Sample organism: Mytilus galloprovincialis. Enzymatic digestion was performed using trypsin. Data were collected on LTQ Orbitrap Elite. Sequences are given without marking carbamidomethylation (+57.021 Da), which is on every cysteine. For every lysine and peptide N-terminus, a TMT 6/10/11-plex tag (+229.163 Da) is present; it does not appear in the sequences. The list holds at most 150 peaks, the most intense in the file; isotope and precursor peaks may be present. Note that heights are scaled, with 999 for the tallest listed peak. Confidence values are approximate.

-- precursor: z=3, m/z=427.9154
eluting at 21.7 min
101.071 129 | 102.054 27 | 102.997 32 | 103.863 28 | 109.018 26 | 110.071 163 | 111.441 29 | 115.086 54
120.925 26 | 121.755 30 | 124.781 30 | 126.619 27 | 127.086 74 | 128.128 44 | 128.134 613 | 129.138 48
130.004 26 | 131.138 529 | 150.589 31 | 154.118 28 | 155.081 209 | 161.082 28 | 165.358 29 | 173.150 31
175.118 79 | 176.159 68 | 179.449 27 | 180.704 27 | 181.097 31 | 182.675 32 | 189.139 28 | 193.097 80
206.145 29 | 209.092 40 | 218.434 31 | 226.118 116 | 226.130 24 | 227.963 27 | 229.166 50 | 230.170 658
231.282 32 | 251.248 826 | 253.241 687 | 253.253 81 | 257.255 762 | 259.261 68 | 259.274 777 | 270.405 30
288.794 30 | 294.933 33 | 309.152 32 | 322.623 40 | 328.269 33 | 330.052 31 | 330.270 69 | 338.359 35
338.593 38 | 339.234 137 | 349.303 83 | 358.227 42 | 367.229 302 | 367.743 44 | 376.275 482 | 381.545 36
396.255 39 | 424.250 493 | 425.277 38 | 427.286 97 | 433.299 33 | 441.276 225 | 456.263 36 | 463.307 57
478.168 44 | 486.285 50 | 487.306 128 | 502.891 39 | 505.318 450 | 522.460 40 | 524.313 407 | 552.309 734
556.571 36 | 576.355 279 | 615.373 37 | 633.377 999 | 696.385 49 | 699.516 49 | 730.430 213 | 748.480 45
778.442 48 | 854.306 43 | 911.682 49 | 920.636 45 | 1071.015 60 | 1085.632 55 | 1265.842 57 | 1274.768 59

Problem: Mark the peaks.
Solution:
* 101.071 = imm Q
* 102.054 = imm E
* 110.071 = imm H
* 127.086 = int. PG-CO
* 128.128 = reporter ion
* 128.134 = reporter ion
* 129.138 = reporter ion
* 131.138 = reporter ion
* 155.081 = int. PG
* 226.118 = int. QP
* 230.170 = cleaved tag
* 339.234 = a1
* 367.229 = b1
* 376.275 = y1
* 396.255 = a2
* 424.250 = b2
* 487.306 = y2-H2O
* 505.318 = y2
* 524.313 = a3
* 552.309 = b3
* 576.355 = y3
* 633.377 = y4
* 730.430 = y5

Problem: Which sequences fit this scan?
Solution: HGQPGAEK (confidence 99%)

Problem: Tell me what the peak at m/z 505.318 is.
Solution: The peak at m/z 505.318 belongs to y2, i.e. the last 2 residues (EK), charge 1+.

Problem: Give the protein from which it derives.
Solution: NADP-dependent oxidoreductase domain-containing protein (MGAL_10B014845, A0A8B6GIM7), residues 66 to 73.

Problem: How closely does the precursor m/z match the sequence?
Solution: Referenced to the computed m/z of 427.9154, the error is +0.1 ppm.